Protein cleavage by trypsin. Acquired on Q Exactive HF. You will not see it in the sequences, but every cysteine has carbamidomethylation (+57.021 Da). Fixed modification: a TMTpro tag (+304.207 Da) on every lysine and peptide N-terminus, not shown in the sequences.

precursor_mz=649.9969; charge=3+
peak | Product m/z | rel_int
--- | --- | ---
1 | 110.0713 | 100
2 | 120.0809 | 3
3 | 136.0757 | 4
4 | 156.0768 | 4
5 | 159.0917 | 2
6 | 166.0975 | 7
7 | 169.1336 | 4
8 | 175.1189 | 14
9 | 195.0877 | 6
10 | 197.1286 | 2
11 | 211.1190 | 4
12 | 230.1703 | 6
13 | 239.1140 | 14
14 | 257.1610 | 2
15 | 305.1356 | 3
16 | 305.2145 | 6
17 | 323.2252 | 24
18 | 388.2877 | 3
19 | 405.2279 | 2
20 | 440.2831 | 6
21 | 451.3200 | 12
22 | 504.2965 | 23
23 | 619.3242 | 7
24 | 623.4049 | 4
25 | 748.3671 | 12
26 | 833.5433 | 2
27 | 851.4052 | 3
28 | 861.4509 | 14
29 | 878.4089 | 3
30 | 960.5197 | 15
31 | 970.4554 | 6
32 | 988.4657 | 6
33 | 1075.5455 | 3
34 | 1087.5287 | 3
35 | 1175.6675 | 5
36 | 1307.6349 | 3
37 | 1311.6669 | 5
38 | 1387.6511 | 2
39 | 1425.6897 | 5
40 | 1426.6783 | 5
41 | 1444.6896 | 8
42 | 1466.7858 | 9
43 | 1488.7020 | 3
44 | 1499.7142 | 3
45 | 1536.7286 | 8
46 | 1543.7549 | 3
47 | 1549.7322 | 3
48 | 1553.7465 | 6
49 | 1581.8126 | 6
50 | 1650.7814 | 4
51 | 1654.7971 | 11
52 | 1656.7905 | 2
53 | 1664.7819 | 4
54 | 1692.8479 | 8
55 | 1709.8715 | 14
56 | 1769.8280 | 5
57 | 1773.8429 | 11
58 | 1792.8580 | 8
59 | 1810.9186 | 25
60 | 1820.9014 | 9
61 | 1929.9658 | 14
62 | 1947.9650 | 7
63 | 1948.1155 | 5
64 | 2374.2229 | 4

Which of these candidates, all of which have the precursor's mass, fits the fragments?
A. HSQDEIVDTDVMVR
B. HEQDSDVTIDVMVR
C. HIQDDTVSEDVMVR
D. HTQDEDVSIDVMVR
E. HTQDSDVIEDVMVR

E
Matched b and y fragment ions: 7 for A, 7 for B, 8 for C, 7 for D and 12 for E.

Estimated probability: 0.99
Ions assigned: [(110.0713, "Imm-H"), (504.2965, "y4+"), (960.5197, "y8+"), (861.4509, "y7+"), (175.1189, "y1+"), (748.3671, "y6+"), (1444.6896, "b10+"), (1947.9650, "precursor+"), (619.3242, "y5+"), (988.4657, "b6+"), (970.4554, "b6-H2O+"), (305.2145, "cleaved tag"), (1426.6783, "b10-H2O+"), (1075.5455, "y9+"), (1087.5287, "b7+"), (1543.7549, "b11+"), (1488.7020, "y13-H2O+"), (257.1610, "y2-NH3+"), (405.2279, "y3+"), (1387.6511, "y12-H2O+"), (1656.7905, "b12-H2O+")]